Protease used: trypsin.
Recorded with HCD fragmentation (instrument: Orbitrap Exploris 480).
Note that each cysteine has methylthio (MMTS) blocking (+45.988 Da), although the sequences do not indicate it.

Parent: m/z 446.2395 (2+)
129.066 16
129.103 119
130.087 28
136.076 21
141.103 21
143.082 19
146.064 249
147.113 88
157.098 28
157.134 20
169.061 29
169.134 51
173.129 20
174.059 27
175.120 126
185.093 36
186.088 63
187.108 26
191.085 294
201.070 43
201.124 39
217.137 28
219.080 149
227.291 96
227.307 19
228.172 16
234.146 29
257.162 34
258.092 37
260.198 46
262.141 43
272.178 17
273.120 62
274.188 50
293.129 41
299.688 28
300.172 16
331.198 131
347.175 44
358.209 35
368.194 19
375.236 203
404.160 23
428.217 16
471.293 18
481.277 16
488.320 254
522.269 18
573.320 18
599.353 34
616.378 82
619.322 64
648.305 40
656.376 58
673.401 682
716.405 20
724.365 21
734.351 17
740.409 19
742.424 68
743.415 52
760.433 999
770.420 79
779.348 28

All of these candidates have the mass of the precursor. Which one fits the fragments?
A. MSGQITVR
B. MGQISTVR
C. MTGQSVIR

Selected: A, MSGQITVR. Match counts for b and y ions: 9 for A, 4 for B and 2 for C.

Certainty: almost certain, 99%
Peak identities: 173.129 [internal-TV-CO]; 175.120 [y1]; 186.088 [internal-GQ]; 191.085 [a2]; 201.070 [b2-H2O]; 201.124 [internal-TV]; 219.080 [b2]; 257.162 [y2-NH3]; 258.092 [b3-H2O]; 273.120 [internal-SGQ]; 274.188 [y2]; 299.688 [y5-H2O++]; 358.209 [y3-NH3]; 375.236 [y3]; 404.160 [b4]; 471.293 [y4-NH3]; 488.320 [y4]; 599.353 [y5-NH3]; 616.378 [y5]; 656.376 [y6-NH3]; 673.401 [y6]; 742.424 [y7-H2O]; 760.433 [y7]